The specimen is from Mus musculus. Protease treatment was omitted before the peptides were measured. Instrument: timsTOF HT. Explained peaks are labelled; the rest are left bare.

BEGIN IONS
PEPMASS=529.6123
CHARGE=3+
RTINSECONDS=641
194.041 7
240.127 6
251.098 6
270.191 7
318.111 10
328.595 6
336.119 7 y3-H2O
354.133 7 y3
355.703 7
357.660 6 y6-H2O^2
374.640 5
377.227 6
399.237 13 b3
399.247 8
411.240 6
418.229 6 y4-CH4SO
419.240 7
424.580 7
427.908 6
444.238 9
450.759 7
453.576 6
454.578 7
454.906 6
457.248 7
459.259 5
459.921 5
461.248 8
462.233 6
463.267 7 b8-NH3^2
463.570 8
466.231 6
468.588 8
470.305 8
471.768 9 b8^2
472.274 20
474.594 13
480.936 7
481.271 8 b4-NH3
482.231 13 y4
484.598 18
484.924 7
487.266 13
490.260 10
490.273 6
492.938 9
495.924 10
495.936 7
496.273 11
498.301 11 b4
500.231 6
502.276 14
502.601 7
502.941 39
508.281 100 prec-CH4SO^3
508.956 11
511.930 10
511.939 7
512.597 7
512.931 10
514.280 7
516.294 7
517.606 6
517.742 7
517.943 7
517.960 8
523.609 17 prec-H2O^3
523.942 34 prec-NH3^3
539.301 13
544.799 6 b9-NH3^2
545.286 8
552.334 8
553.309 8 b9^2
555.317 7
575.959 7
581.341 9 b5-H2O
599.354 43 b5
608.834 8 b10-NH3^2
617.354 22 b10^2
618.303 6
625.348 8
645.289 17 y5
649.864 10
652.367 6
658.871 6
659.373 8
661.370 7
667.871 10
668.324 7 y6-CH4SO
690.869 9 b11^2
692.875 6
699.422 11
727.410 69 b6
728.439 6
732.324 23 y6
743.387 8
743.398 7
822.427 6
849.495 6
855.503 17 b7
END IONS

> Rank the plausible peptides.
(ac)-SIRVTQKSYKM(ox)ST
Match probability: 99%
Alternative assignments: none in contention

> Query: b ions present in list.
b3, b4, b5, b6, b7, b8, b9, b10 and b11.

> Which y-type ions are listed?
y3, y4, y5 and y6.

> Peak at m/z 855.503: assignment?
m/z 855.503 represents b7, namely the first 7 residues (SIRVTQK), charge 1+.